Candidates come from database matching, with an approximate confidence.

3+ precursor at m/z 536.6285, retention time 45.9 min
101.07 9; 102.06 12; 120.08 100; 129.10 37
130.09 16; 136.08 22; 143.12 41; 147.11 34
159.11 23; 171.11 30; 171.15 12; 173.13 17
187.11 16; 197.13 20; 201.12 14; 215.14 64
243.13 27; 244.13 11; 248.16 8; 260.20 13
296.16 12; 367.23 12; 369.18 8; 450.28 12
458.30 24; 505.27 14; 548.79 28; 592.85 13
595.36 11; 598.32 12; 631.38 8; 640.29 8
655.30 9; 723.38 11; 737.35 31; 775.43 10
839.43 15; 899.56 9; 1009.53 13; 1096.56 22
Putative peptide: ELAVVSGLEDHPTIK (prob. 0.99)
Mods: none
Mass error: +4.4 ppm
Share of listed intensity explained: 45%
Backbone bonds with an ion: 9 of 14
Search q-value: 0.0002
Precursor neutral mass: 1606.864 Da
Peak identities:
101.07 9 (?); 102.06 12 (a1+); 120.08 100 (?); 129.10 37 (y1-H2O+)
130.09 16 (y1-NH3+); 136.08 22 (?); 143.12 41 (?); 147.11 34 (y1+)
159.11 23 (?); 171.11 30 (?); 171.15 12 (?); 173.13 17 (?)
187.11 16 (?); 197.13 20 (?); 201.12 14 (?); 215.14 64 (a2+)
243.13 27 (b2+); 244.13 11 (internal-VSG); 248.16 8 (?); 260.20 13 (y2+)
296.16 12 (b3-H2O+); 367.23 12 (?); 369.18 8 (?); 450.28 12 (?)
458.30 24 (y4+); 505.27 14 (y9++); 548.79 28 (y10++); 592.85 13 (?)
595.36 11 (y5+); 598.32 12 (y11++); 631.38 8 (?); 640.29 8 (?)
655.30 9 (?); 723.38 11 (?); 737.35 31 (?); 775.43 10 (?)
839.43 15 (y7+); 899.56 9 (?); 1009.53 13 (y9+); 1096.56 22 (y10+)

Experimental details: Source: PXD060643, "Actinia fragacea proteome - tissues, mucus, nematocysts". The biological material was derived from Actinia fragacea. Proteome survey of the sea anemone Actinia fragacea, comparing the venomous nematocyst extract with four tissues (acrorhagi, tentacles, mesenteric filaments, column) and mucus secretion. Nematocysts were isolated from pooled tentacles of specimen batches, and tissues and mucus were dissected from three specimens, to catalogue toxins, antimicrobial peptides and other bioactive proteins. Experimental condition: extract: SDT buffer protein extract, trypsin digest. The digest was prepared with trypsin. Mass spectrometer Q Exactive HF, fragmentation HCD.